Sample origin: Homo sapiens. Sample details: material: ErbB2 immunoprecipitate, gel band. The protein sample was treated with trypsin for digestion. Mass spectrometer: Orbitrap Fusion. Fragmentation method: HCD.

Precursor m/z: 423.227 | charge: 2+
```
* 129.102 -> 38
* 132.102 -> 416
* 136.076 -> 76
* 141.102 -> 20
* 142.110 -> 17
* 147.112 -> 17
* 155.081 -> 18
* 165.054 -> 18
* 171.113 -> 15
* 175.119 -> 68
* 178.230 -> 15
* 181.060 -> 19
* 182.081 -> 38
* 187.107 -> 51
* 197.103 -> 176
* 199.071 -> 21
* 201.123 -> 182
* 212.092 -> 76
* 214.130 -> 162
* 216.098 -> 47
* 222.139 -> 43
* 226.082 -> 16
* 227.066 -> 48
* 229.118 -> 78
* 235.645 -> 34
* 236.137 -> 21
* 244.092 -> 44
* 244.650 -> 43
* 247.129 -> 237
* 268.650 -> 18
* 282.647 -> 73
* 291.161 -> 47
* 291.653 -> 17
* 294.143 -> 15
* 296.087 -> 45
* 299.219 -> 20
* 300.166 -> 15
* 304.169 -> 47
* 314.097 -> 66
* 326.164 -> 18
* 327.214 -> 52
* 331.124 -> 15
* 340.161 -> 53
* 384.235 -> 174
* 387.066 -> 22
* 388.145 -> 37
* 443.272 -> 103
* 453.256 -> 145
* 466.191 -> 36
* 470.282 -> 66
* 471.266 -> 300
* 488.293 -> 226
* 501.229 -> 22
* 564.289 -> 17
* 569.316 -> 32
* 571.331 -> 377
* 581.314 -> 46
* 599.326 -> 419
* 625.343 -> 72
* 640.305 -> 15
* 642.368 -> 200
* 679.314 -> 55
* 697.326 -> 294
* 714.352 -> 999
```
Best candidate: GRLGSQDL [99%]
Modified residues: none; Formula: C34H60N12O13; Calculated mass: 844.4403 Da; Bond coverage: 6 of 7; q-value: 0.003; Taxon: Homo sapiens; Observed mass: 844.439 Da; Cleavage: one end was not made by the enzyme; Stretches of unproven order: G1-R2
What each peak is: y1 (132.10), int LG (171.11), b2-17 (197.10), b2 (214.13), int SQ (216.10), y2-18 (229.12), b5^2+ (236.14), int QD (244.09), y2 (247.13), b6-18^2+ (291.16), b6-17^2+ (291.65), a3 (299.22), b6^2+ (300.17), b3 (327.21), int SQD (331.12), b4 (384.24), int GSQD (388.15), a5 (443.27), b5-18 (453.26), b5 (471.27), y5-18 (501.23), a6 (571.33), b6-18 (581.31), b6 (599.33), b7-17 (697.33), b7 (714.35)